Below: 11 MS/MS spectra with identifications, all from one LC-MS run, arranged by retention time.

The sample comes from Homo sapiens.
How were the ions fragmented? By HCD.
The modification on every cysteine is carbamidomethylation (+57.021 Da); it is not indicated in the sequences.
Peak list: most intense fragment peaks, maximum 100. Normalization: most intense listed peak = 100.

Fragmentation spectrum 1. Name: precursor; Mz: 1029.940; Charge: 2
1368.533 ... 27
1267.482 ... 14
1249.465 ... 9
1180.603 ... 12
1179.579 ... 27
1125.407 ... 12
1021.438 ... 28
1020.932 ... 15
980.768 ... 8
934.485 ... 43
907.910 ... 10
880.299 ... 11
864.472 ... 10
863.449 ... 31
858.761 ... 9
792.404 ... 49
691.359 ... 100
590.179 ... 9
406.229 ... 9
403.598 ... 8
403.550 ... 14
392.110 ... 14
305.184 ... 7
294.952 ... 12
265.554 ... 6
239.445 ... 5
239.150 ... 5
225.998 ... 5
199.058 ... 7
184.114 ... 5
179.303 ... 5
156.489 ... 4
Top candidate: DEM[+15.9949]SESGQSSAAATPSTTGTK (confidence 90%)
Monoisotopic mass: 2057.8695 Da; Backbone bonds with an ion: 9 of 20; From protein: C-Jun-amino-terminal kinase-interacting protein 3 (MAPK8IP3, Q9UPT6); Residues: 252-272; Protein's organism: Homo sapiens
Explained peaks:
y3 305.184
b3 392.110
y4 406.229
b5-H2O 590.179
y7 691.359
y8 792.404
y9 863.449
b8 880.299
y19 2+ 907.910
y10 934.485
parent-H2O 2+ 1020.932
parent-NH3 2+ 1021.438
b11 1125.407
y13 1179.579
b13-H2O 1249.465
b13 1267.482
b14 1368.533

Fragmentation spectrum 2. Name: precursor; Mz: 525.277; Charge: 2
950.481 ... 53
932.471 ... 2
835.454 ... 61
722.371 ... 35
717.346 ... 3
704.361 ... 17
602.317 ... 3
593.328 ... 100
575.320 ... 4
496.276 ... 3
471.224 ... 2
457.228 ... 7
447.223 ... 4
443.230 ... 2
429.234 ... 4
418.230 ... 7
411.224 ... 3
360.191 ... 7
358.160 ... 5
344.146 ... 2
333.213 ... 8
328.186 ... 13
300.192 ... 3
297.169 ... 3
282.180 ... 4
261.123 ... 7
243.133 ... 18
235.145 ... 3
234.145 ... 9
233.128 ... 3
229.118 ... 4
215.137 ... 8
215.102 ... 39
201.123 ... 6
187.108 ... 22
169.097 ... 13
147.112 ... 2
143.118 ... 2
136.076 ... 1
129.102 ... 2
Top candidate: VDIEPYVSK (confidence 99%)
Monoisotopic mass: 1048.5441 Da; Backbone bonds with an ion: 8 of 8
Explained peaks:
y1-H2O 129.102
imm(Y) 136.076
y1 147.112
a2 187.108
int(DI-CO) 201.123
b2 215.102
int(IE-CO) 215.137
int(DI) 229.118
int(PY-CO) 233.128
y2 234.145
int(IE) 243.133
int(PY) 261.123
y5 2+ 297.169
a3 300.192
b3 328.186
y3 333.213
int(DIE) 358.160
int(PYV) 360.191
y7 2+ 418.230
a4 429.234
int(PYVS) 447.223
b4 457.228
y4 496.276
y5-H2O 575.320
y5 593.328
y6-H2O 704.361
b6 717.346
y6 722.371
y7 835.454
y8-H2O 932.471
y8 950.481

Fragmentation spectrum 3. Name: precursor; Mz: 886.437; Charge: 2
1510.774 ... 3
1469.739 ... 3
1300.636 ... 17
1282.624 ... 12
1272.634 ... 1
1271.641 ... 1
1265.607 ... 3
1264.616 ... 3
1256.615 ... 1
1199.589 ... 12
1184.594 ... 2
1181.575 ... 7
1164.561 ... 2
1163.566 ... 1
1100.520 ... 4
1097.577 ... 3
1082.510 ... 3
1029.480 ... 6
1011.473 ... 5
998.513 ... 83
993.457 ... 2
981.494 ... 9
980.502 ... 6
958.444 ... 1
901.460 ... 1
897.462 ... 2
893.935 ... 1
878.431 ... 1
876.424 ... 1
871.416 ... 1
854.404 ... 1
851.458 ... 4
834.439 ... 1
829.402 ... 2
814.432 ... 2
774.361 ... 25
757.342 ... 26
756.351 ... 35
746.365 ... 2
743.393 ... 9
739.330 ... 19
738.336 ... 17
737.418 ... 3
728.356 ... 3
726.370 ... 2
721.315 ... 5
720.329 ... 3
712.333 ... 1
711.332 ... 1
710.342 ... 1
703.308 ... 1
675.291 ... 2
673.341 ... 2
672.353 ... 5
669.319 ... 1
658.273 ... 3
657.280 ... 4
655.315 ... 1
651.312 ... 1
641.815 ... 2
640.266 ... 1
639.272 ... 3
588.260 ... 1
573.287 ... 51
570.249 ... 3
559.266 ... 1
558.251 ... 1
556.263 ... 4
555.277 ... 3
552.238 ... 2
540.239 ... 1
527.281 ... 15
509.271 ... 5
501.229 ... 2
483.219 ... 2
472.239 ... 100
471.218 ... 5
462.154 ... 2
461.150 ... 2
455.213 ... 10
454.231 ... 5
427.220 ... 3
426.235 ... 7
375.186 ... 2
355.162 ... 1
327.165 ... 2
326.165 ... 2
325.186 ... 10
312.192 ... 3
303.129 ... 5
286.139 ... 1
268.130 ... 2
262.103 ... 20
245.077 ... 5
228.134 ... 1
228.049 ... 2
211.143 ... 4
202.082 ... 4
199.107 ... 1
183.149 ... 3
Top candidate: SNTPTSSVPSAAVTPLNE (confidence 99%)
Monoisotopic mass: 1770.8636 Da; Backbone bonds with an ion: 14 of 17; From protein: C-Jun-amino-terminal kinase-interacting protein 3 (MAPK8IP3, Q9UPT6); Residues: 273-290; Protein's organism: Homo sapiens
Explained peaks:
int(PL-CO) 183.149
int(TP) 199.107
b2 202.082
int(PL) 211.143
int(LN) 228.134
y2-NH3 245.077
y2 262.103
int(PTS-H2O) 268.130
int(PTS) 286.139
b3 303.129
int(TPL) 312.192
int(PLN) 325.186
int(PSAA) 327.165
y3 375.186
int(TPLN) 426.235
y4-H2O 454.231
y4-NH3 455.213
y4 472.239
b5-H2O 483.219
b5 501.229
int(PSAAVT) 527.281
y5-H2O 555.277
y5-NH3 556.263
b6-H2O 570.249
y5 573.287
b6 588.260
b7-H2O 657.280
y6 672.353
b7 675.291
y7-NH3 726.370
y7 743.393
a8 746.365
b8-H2O 756.351
b8-NH3 757.342
b8 774.361
y8 814.432
b9 871.416
y9 901.460
b10 958.444
y10-H2O 980.502
y10-NH3 981.494
y10 998.513
b11-H2O 1011.473
b11 1029.480
b12-H2O 1082.510
y11 1097.577
b12 1100.520
b13-H2O 1181.575
b13 1199.589
y13 1271.641
a14 1272.634
b14-H2O 1282.624
b14 1300.636
y15 1469.739
b16 1510.774

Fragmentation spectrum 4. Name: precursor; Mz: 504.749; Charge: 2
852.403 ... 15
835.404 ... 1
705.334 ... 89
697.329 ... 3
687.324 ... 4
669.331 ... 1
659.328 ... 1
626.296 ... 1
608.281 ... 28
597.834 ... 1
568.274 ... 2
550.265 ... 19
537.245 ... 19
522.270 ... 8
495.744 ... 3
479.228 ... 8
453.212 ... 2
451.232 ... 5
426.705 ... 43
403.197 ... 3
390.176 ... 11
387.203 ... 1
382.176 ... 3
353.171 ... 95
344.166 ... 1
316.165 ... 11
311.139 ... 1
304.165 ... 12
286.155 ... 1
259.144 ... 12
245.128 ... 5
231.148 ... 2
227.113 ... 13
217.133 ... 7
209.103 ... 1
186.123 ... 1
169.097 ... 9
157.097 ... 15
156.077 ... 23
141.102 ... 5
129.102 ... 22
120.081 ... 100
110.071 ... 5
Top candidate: GVFPAFYAH (confidence 99%)
Monoisotopic mass: 1007.4865 Da; Backbone bonds with an ion: 7 of 8; From protein: C-Jun-amino-terminal kinase-interacting protein 2 (MAPK8IP2, Q13387); Residues: 653-661; Protein's organism: Homo sapiens
Explained peaks:
imm(H) 110.071
imm(F) 120.081
a2 129.102
int(PA-CO) 141.102
y1 156.077
b2 157.097
int(PA) 169.097
y2-H2O 209.103
int(FP-CO) 217.133
y2 227.113
int(FP) 245.128
b3-H2O 286.155
b3 304.165
int(FY) 311.139
int(FPA) 316.165
y6 2+ 353.171
int(AFY) 382.176
y3 390.176
y7 2+ 426.705
int(AFYA) 453.212
int(PAFY) 479.228
parent-H2O 2+ 495.744
y4 537.245
int(PAFYA) 550.265
y5 608.281
y6 705.334
b8-H2O 835.404
y7 852.403

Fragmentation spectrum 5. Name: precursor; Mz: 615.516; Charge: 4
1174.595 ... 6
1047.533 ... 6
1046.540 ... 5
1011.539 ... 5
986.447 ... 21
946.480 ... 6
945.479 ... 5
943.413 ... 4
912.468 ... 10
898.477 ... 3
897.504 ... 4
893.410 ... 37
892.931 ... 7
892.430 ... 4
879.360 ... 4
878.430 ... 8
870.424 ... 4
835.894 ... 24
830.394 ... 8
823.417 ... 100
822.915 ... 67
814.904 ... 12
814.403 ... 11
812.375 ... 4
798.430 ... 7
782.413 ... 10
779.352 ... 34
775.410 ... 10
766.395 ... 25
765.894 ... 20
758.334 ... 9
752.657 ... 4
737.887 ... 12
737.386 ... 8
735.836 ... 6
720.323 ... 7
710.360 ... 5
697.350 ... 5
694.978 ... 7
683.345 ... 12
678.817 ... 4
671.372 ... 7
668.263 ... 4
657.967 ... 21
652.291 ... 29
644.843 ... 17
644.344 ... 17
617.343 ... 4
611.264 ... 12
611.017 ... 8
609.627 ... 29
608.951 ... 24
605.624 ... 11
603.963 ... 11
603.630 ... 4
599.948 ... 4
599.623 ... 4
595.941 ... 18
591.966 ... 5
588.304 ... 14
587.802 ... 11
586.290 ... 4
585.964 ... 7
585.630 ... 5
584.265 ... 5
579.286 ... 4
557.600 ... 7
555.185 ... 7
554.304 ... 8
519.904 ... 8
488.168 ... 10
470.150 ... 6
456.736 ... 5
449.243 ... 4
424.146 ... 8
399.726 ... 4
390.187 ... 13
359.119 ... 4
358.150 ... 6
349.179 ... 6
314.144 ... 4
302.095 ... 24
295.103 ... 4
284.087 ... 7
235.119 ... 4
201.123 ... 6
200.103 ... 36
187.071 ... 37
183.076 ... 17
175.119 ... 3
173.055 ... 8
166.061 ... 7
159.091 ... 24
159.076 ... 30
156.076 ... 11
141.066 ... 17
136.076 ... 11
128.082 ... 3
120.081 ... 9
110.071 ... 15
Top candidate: GEDGQ[+0.9840]WDLSNYHLMDLGHPHH (confidence 90%) or GEDGQWDLSNYHLMDLGHPHH at M+1 (confidence 10%)
The 1 Da shift has two readings: isotope or deamidation.
Monoisotopic mass: 2458.0397 Da; Backbone bonds with an ion: 15 of 20; From protein: C-Jun-amino-terminal kinase-interacting protein 3 (MAPK8IP3, Q9UPT6); Residues: 1027-1047; Protein's organism: Homo sapiens
Explained peaks, assuming the first:
imm(H) 110.071
imm(Y) 136.076
y1 156.076
a2 159.076
imm(W) 159.091
b2 187.071
b3-H2O 284.087
b3 302.095
y6 2+ 349.179
b4 359.119
y3 390.187
b5-H2O 470.150
y13 3+ 519.904
y14 3+ 557.600
y5 584.265
y15 3+ 595.941
parent-H2O 4+ 611.017
parent-NH3 4+ 611.264
y16 3+ 657.967
y11 2+ 678.817
y6 697.350
y12 2+ 735.836
y19 3+ 758.334
y13 2+ 779.352
y7 812.375
y14 2+ 835.894
y15 2+ 893.410
y8 943.413
y16 2+ 986.447
Looks chimeric with: AQNGWLYVHSAVANWK, charge 3, m/z 615.31; its peaks: b2 200.103, b3 314.144, y5 617.343, y7 775.410, y8 912.468, y9 1011.539, y10 1174.595

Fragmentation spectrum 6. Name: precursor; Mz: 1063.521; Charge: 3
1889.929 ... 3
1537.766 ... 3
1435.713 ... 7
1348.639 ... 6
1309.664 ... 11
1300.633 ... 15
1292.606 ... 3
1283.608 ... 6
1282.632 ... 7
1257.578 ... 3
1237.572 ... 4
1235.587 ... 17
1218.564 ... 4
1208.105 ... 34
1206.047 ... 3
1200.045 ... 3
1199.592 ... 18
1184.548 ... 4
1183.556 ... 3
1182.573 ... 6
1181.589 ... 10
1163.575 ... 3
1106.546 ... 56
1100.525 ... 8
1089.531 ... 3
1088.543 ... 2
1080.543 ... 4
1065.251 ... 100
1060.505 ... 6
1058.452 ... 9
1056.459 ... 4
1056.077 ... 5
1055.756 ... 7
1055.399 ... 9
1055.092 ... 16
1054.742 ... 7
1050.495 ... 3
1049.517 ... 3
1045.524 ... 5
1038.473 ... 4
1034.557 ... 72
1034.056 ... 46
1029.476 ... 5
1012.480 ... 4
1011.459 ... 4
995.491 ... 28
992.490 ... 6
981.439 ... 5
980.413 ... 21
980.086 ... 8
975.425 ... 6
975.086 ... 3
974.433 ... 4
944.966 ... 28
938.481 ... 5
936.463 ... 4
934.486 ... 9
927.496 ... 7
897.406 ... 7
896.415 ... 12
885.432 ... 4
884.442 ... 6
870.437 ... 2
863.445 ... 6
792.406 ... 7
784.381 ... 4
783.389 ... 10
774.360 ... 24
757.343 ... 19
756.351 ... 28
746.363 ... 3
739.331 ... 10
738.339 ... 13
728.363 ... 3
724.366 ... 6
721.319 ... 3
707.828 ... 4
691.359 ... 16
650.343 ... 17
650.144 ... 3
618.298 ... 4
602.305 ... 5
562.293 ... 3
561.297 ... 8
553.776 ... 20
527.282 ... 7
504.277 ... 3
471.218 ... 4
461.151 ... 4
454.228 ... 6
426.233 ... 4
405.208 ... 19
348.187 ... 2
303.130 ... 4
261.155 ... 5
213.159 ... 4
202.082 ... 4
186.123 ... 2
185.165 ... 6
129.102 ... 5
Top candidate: SNTPTSSVPSAAVTPLNESLQ[+0.9840]PLGDYGVGSKN (confidence 99%)
Monoisotopic mass: 3187.5521 Da; Backbone bonds with an ion: 17 of 31; From protein: C-Jun-amino-terminal kinase-interacting protein 3 (MAPK8IP3, Q9UPT6); Residues: 273-304; Protein's organism: Homo sapiens
Explained peaks:
b2 202.082
y2 261.155
b3 303.130
y3 348.187
y4 405.208
int(TPLN) 426.233
int(PLNE) 454.228
y5 504.277
int(PSAAVT) 527.282
y11 2+ 553.776
y6 561.297
y12 2+ 618.298
y7 724.366
a8 746.363
b8-H2O 756.351
b8-NH3 757.343
b8 774.360
y9 896.415
y18-NH3 2+ 936.463
y18 2+ 944.966
y19 2+ 995.491
b11 1029.476
y21 2+ 1080.543
y11-H2O 1088.543
y11-NH3 1089.531
b12 1100.525
y11 1106.546
b13-H2O 1181.589
b13-NH3 1182.573
b13 1199.592
y24 2+ 1208.105
y12-NH3 1218.564
y12 1235.587
b14-H2O 1282.632
b14-NH3 1283.608
b14 1300.633
y14 1435.713

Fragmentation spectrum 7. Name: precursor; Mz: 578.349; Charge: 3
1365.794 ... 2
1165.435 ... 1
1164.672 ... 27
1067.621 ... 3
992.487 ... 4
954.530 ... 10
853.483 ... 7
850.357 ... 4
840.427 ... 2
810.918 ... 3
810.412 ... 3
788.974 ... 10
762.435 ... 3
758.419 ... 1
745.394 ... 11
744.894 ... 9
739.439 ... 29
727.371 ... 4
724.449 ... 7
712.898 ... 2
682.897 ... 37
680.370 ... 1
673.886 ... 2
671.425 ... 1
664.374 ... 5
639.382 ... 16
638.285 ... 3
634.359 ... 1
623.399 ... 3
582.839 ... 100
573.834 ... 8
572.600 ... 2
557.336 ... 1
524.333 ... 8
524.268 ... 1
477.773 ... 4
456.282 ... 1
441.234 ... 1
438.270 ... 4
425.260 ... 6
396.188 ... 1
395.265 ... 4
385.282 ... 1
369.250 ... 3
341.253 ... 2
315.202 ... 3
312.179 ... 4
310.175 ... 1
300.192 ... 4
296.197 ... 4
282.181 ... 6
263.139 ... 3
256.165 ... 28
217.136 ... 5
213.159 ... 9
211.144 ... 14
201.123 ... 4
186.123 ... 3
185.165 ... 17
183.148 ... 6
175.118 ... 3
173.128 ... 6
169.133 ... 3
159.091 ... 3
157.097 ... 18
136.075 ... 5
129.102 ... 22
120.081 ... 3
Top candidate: GVVISIPLTETVVLHR (confidence 99%)
Monoisotopic mass: 1732.0247 Da; Backbone bonds with an ion: 14 of 15; From protein: C-Jun-amino-terminal kinase-interacting protein 3 (MAPK8IP3, Q9UPT6); Residues: 1164-1179; Protein's organism: Homo sapiens
Explained peaks:
a2 129.102
b2 157.097
int(IS-CO) 173.128
y1 175.118
int(IP-CO) 183.148
int(VI-CO) 185.165
int(IS) 201.123
int(IP) 211.144
int(VI) 213.159
b3 256.165
int(VIS-H2O) 282.181
int(VIS) 300.192
y2 312.179
a4 341.253
b4 369.250
y3 425.260
b5-H2O 438.270
int(PLTE) 441.234
b5 456.282
y8 2+ 477.773
y4 524.333
y10-H2O 2+ 573.834
y10 2+ 582.839
y5 623.399
y11 2+ 639.382
y12-H2O 2+ 673.886
y12 2+ 682.897
y6 724.449
y13 2+ 739.439
y14 2+ 788.974
y7 853.483
y8 954.530
y9 1067.621
y10 1164.672

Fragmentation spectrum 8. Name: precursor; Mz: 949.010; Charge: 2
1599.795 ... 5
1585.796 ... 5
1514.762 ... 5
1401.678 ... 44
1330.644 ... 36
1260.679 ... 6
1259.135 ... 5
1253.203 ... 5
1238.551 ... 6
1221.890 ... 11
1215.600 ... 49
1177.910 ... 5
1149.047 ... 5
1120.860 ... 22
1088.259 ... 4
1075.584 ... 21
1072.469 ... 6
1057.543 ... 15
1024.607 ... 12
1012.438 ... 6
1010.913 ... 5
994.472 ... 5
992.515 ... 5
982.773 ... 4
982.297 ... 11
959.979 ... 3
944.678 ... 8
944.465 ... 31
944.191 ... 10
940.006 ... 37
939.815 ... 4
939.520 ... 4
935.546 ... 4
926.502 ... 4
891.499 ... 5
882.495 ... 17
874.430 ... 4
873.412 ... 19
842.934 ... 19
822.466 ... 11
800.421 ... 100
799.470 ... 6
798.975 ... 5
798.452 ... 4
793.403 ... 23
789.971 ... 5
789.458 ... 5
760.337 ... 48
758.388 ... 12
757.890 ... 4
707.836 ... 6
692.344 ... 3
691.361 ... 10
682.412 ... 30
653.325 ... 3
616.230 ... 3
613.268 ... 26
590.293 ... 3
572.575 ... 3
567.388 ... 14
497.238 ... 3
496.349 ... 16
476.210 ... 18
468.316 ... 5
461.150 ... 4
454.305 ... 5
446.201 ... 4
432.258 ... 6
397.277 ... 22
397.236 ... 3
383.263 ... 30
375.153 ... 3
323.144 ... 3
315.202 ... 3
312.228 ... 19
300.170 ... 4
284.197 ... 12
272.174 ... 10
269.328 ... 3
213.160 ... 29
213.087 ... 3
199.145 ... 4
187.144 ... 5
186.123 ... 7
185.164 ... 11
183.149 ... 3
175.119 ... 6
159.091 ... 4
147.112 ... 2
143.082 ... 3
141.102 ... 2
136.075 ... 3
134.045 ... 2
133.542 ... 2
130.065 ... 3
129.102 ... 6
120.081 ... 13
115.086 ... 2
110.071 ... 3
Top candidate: VLVALADGTLAIFHRGED (confidence 99%)
Monoisotopic mass: 1896.0105 Da; Backbone bonds with an ion: 14 of 17; From protein: C-Jun-amino-terminal kinase-interacting protein 3 (MAPK8IP3, Q9UPT6); Residues: 1012-1029; Protein's organism: Homo sapiens
Explained peaks:
imm(H) 110.071
imm(F) 120.081
y1 134.045
a2 185.164
b2 213.160
int(LVA) 284.197
b3 312.228
b4 383.263
y4 476.210
b5 496.349
b6 567.388
y5 613.268
b7 682.412
y13-H2O 2+ 692.344
y14 2+ 757.890
y6 760.337
b15 2+ 789.458
y15 2+ 793.403
b9-H2O 822.466
y16 2+ 842.934
y7 873.412
b17 2+ 882.495
b10-H2O 935.546
parent-H2O 2+ 940.006
y8 944.465
b11 1024.607
y9 1057.543
y11 1215.600
y12 1330.644
y13 1401.678
y14 1514.762
y15 1585.796

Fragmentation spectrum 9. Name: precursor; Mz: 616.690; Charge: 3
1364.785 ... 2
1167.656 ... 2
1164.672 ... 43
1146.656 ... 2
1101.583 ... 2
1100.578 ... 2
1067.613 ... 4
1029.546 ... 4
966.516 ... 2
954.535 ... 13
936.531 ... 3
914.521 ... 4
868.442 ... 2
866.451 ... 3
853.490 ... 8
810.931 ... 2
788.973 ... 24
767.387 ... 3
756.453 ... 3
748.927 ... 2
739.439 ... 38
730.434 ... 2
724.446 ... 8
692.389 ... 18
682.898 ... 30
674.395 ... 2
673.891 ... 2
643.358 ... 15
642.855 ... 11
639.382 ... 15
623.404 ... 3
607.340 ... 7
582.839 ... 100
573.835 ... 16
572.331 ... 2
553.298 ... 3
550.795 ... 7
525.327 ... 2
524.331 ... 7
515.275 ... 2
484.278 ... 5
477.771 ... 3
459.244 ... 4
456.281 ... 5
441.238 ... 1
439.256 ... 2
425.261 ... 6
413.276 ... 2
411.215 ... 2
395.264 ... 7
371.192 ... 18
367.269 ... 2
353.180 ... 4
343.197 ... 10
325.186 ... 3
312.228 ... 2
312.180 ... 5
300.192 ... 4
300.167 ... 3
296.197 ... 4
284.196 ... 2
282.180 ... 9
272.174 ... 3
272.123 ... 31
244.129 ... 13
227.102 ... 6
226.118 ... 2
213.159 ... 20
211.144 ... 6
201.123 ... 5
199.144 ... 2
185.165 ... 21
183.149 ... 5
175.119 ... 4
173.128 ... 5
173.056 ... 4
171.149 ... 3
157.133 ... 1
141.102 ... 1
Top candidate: N[+0.9840]GVVISIPLTETVVLHR (confidence 99%)
Monoisotopic mass: 1847.0516 Da; Backbone bonds with an ion: 14 of 16; From protein: C-Jun-amino-terminal kinase-interacting protein 3 (MAPK8IP3, Q9UPT6); Residues: 1163-1179; Protein's organism: Homo sapiens
Explained peaks:
int(VV-CO) 171.149
b2 173.056
int(IS-CO) 173.128
y1 175.119
int(IP-CO) 183.149
int(VI-CO) 185.165
int(VV) 199.144
int(IS) 201.123
int(IP) 211.144
int(VI) 213.159
a3 244.129
b3 272.123
int(VIS-H2O) 282.180
int(VIS) 300.192
y2 312.180
int(VVI) 312.228
a4 343.197
b4-H2O 353.180
b4 371.192
int(VISI) 413.276
y3 425.261
a5 456.281
y8 2+ 477.771
b5 484.278
y4 524.331
b6-H2O 553.298
y10-H2O 2+ 573.835
y10 2+ 582.839
y11 2+ 639.382
y12-H2O 2+ 673.891
y12-H2O 2+ iso1 674.395
y12 2+ 682.898
y6 724.446
y13-H2O 2+ 730.434
y13 2+ 739.439
y14 2+ 788.973
y7 853.490
y8-H2O 936.531
y8 954.535
y9 1067.613
y10-H2O 1146.656
y10 1164.672
y12 1364.785

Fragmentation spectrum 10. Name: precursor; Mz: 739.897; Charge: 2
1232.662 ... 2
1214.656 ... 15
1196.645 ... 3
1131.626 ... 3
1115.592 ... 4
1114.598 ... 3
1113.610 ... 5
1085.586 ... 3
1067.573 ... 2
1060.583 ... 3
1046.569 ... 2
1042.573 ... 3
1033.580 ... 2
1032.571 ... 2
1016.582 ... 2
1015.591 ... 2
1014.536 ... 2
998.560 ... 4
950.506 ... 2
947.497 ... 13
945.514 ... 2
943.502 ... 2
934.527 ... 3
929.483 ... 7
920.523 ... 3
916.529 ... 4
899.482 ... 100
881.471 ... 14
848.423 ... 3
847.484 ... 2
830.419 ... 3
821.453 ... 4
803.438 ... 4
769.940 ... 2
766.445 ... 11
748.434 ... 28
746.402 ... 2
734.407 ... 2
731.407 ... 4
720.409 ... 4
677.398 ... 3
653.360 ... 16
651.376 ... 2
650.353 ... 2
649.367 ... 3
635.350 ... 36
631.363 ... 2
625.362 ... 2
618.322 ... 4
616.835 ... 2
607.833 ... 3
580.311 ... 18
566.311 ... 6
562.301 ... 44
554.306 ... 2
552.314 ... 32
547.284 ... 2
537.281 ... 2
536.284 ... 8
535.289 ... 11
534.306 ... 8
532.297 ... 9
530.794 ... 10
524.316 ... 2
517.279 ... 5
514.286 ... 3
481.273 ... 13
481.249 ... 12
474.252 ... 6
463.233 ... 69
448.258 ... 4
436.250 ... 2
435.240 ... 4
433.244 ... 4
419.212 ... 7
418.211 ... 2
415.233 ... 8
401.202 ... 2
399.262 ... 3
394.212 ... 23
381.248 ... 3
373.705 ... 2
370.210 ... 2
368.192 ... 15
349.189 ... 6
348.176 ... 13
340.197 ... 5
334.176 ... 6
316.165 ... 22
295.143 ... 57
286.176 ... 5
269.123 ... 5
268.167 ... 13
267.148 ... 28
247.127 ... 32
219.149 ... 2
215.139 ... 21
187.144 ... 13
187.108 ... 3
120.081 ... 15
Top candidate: FFVSVPGNVLATLN[+0.9840] (confidence 99%)
Monoisotopic mass: 1477.7817 Da; Backbone bonds with an ion: 9 of 13; From protein: C-Jun-amino-terminal kinase-interacting protein 3 (MAPK8IP3, Q9UPT6); Residues: 1241-1254; Protein's organism: Homo sapiens
Explained peaks:
imm(F) 120.081
int(VS) 187.108
int(TL-CO) 187.144
int(TL) 215.139
y2 247.127
a2 267.148
int(VSV-H2O) 268.167
int(PGN) 269.123
int(VSV) 286.176
b2 295.143
int(FVS-H2O) 316.165
int(FVS) 334.176
y3 348.176
int(VPGN) 368.192
b3 394.212
int(LATL) 399.262
y4-H2O 401.202
y4 419.212
int(FVSV) 433.244
b4-H2O 463.233
b4 481.249
int(PGNVL) 481.273
y5-H2O 514.286
y5 532.297
a5 552.314
b5-H2O 562.301
b5 580.311
y6 631.363
b8-H2O 830.419
b8 848.423
y9-H2O 881.471
y9 899.482
b9-H2O 929.483
b9 947.497
y10 998.560
b10-H2O 1042.573
b10 1060.583
y11-H2O 1067.573
y11 1085.586
b11-H2O 1113.610
b11-NH3 1114.598
b11-NH3 iso1 1115.592
b11 1131.626
b12-H2O 1214.656
b12 1232.662

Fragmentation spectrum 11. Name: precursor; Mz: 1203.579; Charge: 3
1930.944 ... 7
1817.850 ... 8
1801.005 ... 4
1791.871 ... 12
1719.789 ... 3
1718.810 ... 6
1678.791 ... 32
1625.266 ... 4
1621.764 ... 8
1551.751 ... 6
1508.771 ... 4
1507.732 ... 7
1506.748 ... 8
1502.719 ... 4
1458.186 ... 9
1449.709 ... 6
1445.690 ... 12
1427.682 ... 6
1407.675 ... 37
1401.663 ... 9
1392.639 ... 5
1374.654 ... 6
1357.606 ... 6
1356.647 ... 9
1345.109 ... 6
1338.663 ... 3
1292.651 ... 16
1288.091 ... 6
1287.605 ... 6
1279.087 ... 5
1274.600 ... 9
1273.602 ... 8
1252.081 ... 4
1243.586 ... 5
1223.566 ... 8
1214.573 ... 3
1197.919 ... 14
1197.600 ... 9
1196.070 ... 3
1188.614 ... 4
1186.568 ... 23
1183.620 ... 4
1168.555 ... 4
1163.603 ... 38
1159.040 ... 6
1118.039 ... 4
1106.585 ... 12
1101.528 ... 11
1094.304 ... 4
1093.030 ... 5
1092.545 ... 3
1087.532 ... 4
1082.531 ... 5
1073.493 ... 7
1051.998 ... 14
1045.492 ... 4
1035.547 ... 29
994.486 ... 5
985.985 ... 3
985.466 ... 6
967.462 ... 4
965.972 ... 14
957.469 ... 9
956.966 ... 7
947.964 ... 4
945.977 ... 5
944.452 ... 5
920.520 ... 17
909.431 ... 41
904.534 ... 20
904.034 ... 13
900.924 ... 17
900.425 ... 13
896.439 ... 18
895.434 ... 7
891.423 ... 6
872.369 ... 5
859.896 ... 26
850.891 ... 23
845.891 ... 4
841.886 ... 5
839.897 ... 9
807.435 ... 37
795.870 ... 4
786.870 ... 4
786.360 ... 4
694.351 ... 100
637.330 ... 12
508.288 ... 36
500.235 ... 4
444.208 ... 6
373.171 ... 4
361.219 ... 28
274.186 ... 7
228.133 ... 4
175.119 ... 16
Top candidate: INTDSLYHELSTAGSEVIGDVDEGADLLGEFSVR (confidence 99%)
Monoisotopic mass: 3607.7166 Da; Backbone bonds with an ion: 27 of 33; From protein: C-Jun-amino-terminal kinase-interacting protein 3 (MAPK8IP3, Q9UPT6); Residues: 377-410; Protein's organism: Homo sapiens
Explained peaks:
y1 175.119
b2 228.133
y2 274.186
y3 361.219
int(GSEV) 373.171
b4 444.208
y4 508.288
y5 637.330
y6 694.351
b15-H2O 2+ 786.360
b15-NH3 2+ 786.870
y7 807.435
y16 2+ 839.897
b16-H2O 2+ 850.891
b16 2+ 859.896
y17 2+ 896.439
b17-H2O 2+ 900.425
b17-NH3 2+ 900.924
b17 2+ 909.431
y8 920.520
b8 944.452
y18 2+ 945.977
b18-H2O 2+ 956.966
b18-NH3 2+ 957.469
b18 2+ 965.972
b19-H2O 2+ 985.466
b19 2+ 994.486
y9 1035.547
y20-NH3 2+ 1045.492
b20 2+ 1051.998
b9 1073.493
y21 2+ 1082.531
b21-NH3 2+ 1093.030
b21 2+ 1101.528
y10 1106.585
y22 2+ 1118.039
b22 2+ 1159.040
y11 1163.603
y23 2+ 1168.555
b10 1186.568
b23-H2O 2+ 1214.573
b23 2+ 1223.566
b24 2+ 1252.081
b11 1273.602
b11 iso1 1274.600
b25-NH3 2+ 1279.087
b25 2+ 1287.605
y12 1292.651
b26 2+ 1345.109
b12-H2O 1356.647
b12 1374.654
b27-H2O 2+ 1392.639
b27 2+ 1401.663
y13 1407.675
b13-H2O 1427.682
b13 1445.690
b28 2+ 1458.186
b14 1502.719
y14 1506.748
y15 1621.764
y16 1678.791
y17 1791.871
b17 1817.850
b18 1930.944